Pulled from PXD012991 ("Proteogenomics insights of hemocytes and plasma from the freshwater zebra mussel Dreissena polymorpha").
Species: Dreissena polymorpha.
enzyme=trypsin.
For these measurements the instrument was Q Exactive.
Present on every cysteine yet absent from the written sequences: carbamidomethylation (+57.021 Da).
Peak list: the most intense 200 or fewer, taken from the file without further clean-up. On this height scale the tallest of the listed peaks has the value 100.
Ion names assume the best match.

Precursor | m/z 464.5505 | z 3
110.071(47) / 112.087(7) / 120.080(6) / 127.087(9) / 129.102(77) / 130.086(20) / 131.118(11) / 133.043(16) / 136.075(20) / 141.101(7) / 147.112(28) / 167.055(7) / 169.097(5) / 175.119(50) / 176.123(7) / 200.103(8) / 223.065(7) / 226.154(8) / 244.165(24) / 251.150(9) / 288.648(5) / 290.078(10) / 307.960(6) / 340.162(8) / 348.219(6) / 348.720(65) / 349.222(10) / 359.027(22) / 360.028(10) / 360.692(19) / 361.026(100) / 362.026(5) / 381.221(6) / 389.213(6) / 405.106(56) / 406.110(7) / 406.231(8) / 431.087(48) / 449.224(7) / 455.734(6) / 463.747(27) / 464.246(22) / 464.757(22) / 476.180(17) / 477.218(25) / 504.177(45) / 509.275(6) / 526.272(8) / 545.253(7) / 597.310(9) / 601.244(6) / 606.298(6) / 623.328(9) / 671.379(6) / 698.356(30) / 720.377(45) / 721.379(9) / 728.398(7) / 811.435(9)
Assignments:
129.10	y1-H2O
405.11	b3
110.07	H immonium
720.38	y6
504.18	b4
147.11	y1
477.22	internal PNQH
244.17	y2
130.09	y1-NH3
360.69	y6^2
476.18	a4
133.04	a1
290.08	b2
623.33	y5
721.38	y6+i
340.16	internal PNQ
226.15	y2-H2O
406.11	b3+i
381.22	y3
606.30	y5-NH3
509.28	y4
Best hit: CEDVPAPNQHPK [99%]
Modified residues: only the fixed ones; Precursor mass error: -0.2 ppm; Explained intensity: 44%; Bonds covered: 9 of 11; Neutral mass: 1390.630 Da